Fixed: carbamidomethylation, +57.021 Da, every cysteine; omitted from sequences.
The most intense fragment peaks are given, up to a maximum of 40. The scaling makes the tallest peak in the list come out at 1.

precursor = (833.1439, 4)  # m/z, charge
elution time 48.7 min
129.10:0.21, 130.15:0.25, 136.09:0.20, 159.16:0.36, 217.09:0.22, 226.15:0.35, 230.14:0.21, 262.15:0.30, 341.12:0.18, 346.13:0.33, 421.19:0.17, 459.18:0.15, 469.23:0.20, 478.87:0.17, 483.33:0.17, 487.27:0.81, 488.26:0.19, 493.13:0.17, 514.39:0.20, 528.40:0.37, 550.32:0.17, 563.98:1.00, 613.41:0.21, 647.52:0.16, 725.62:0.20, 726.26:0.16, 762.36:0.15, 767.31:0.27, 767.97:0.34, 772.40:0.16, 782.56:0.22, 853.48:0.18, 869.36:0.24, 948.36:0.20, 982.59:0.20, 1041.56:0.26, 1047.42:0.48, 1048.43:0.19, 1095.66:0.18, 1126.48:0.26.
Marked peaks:
b9++ 563.98
y4 487.27
b8++ 528.40
imm. W 159.16
y2 262.15
y15++ 767.31
b9 1126.48
y10 1041.56
y1-NH3 130.15
b7 869.36
y1-H2O 129.10
b10++ 613.41
y4-H2O 469.23
imm. Y 136.09
y4 M+1 488.26
b23+++ 853.48
y7 772.40
ID: LGHCHTYWAVSEELLPNSGHGPDGEVPKDK
Match probability: 90%
Other possibilities: none in contention
Mods: only the fixed ones
Monoisotopic mass: 3328.5571 Da
Share of listed intensity explained: 52%
Observed mass: 3328.546 Da
Stretches of unproven order: L1-Y7, S11-L15, P16-H20, G21-D23, G24-V26, P27-K28, D29-K30

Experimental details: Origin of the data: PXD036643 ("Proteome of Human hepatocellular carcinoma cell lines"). The sample comes from Homo sapiens. Experimental condition: run type: fraction series; strain: HCCLM3; material: cultured cells; health: hepatocellular carcinoma; medium: DMEM with 10% fetal bovine serum; extract: whole-cell lysate tryptic peptides, high-pH reversed-phase fractionated; fraction: 4. Digestion was done with trypsin. MS/MS on Q Exactive HF, fragmentation by HCD. MS2 resolution: low (0.5 m/z tolerance).